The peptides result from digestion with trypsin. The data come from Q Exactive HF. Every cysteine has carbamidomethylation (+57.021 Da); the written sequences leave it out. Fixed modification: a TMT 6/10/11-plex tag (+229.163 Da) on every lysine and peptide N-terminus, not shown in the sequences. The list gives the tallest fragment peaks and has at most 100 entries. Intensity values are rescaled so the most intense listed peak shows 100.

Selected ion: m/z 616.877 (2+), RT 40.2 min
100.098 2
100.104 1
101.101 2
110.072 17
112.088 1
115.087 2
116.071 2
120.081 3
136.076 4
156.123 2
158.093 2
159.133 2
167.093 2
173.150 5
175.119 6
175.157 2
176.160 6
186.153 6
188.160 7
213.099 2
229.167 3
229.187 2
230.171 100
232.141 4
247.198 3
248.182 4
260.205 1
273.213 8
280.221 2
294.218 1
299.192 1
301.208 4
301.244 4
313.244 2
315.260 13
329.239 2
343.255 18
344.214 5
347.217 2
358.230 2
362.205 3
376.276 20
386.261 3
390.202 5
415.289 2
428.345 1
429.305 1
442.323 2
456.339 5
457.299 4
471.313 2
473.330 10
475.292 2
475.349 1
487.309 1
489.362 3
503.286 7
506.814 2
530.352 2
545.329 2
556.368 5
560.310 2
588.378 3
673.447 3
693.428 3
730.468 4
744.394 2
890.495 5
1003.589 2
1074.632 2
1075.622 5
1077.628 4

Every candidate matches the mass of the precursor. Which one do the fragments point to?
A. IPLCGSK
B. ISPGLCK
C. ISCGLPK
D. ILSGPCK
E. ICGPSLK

Best fit: E
Matched b and y ions by option: 3 for A, 3 for B, 4 for C, 4 for D and 9 for E.

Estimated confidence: very strong
Interpreted peaks: [(230.171, "tag ion"), (315.260, "a1"), (343.255, "b1"), (376.276, "y1"), (475.292, "a2"), (489.362, "y2"), (503.286, "b2"), (560.310, "b3"), (673.447, "y4"), (730.468, "y5"), (744.394, "b5"), (890.495, "y6")]